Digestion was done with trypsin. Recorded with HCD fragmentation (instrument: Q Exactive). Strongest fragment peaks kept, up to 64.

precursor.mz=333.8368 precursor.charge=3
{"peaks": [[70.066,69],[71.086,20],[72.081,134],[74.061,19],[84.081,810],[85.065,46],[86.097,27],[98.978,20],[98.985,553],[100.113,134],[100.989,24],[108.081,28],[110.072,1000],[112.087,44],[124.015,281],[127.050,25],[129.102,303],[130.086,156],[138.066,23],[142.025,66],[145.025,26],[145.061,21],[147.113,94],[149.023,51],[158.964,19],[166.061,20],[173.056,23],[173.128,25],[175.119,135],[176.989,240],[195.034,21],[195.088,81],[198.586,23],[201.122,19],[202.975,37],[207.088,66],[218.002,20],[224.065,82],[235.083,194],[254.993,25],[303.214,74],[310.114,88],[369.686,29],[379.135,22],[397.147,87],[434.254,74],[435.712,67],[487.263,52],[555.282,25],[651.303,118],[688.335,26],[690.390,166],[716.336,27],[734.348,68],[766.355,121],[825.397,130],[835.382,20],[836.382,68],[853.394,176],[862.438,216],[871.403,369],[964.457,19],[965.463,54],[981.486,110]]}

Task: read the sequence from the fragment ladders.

For the precursor at m/z 333.8368 in charge state 3+, the neutral mass is 998.489 Da.

y fragments, read from the C-terminus, starting with one water and one proton (19.018):
y1 147.113: +128.095 = K
y(n) 690.390: +543.277 = a gap (residues unknown)
y(n) 862.438: +172.048 = tentatively D + G, order unknown
End of the y ladder to MH+: 137.06 = H

Series: b; read from: N-terminus; start: a proton (1.007):
b2 195.088: +194.081 = tentatively G + H, order unknown
b3 310.114: +115.026 = D
b4 397.147: +87.033 = S
b(n) 766.355: +369.208 = a gap (residues unknown)
b(n) 853.394: +87.039 = S
Remainder from the last b ion to MH+ minus water: 128.09 = K

Between the cleavages of b 195.088 and y 862.438, by the precursor mass: 57.02 = G

These steps get as far as HGDS{369.208}SK, leaving the gaps open.

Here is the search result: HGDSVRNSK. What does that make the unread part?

- VRN: calculated 369.212, observed 369.208
The peptide's calculated mass is 998.489 Da.

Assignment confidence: firm, 98%
Peak assignments: 72.081 Imm-V, 74.061 y1^2, 84.081 Imm-K-NH3, 110.072 Imm-H, 112.087 Imm-R-NH3, 129.102 y1-H2O, 130.086 y1-NH3, 147.113 y1, 195.088 b2, 310.114 b3, 379.135 b4-H2O, 397.147 b4, 487.263 y4-NH3, 690.390 y6, 766.355 b7, 825.397 a8, 835.382 b8-H2O, 853.394 b8, 862.438 y8